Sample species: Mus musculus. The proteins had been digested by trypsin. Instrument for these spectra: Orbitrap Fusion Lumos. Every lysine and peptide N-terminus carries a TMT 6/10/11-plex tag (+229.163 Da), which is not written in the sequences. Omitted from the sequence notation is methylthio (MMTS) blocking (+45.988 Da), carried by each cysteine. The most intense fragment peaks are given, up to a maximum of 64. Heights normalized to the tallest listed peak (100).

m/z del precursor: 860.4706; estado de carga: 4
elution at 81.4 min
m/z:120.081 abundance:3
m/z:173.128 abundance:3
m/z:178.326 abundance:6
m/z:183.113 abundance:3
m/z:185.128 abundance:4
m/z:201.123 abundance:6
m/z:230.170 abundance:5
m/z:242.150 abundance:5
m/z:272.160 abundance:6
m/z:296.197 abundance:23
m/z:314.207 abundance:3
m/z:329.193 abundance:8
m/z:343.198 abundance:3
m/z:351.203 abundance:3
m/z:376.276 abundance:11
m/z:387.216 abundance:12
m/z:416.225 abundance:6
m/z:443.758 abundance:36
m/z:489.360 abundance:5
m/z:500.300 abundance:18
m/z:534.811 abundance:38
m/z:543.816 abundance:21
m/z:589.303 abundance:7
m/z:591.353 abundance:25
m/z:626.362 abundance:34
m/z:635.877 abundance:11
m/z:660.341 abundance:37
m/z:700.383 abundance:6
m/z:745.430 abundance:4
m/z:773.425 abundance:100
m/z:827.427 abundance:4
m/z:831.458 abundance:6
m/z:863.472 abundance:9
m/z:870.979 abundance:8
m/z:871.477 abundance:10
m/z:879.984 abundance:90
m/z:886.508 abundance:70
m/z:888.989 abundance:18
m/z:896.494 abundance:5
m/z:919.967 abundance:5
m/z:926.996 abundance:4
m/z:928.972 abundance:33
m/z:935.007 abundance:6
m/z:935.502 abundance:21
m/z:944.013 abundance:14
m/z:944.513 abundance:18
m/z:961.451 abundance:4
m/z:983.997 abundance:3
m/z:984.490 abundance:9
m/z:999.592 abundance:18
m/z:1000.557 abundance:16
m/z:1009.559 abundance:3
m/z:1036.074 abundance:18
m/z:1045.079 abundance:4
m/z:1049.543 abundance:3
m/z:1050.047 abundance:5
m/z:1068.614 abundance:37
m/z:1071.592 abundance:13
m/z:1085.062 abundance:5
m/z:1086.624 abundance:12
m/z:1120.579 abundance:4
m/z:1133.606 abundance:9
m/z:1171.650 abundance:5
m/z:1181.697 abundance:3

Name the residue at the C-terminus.
R, that is, arginine.

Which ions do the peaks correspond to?
329.193,y3
416.225,y4
626.362,y6
961.451,y9
928.972,y18++
1049.543,y20++
1085.062,y21++
1120.579,y22++
589.303,b3
660.341,b4
773.425,b5
886.508,b6
999.592,b7
1086.624,b8
863.472,y9-H3PO4
831.458,y17-H3PO4++
879.984,y18-H3PO4++
919.967,y18-H2O++
944.013,y19-H3PO4++
983.997,y19-H2O++
984.490,y19-NH3++
1000.557,y20-H3PO4++
1036.074,y21-H3PO4++
1071.592,y22-H3PO4++
1171.650,y24-H3PO4++
1068.614,b8-H2O
1181.697,b9-H2O
745.430,a5
173.128,int(IS-CO)
183.113,int(IS-H2O)
185.128,int(AI)
201.123,int(IS)
242.150,int(LQ)
272.160,int(SLA)
296.197,int(LIS-H2O)
314.207,int(LIS)
343.198,int(LTQ)
230.170,whole tag
944.513,y19-H3PO4++ 13C
1050.047,y20++ 13C

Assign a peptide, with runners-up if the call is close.
TEEAILISLAALQPGLTQVGSRPAS(+79.97)PLSGPR 0.99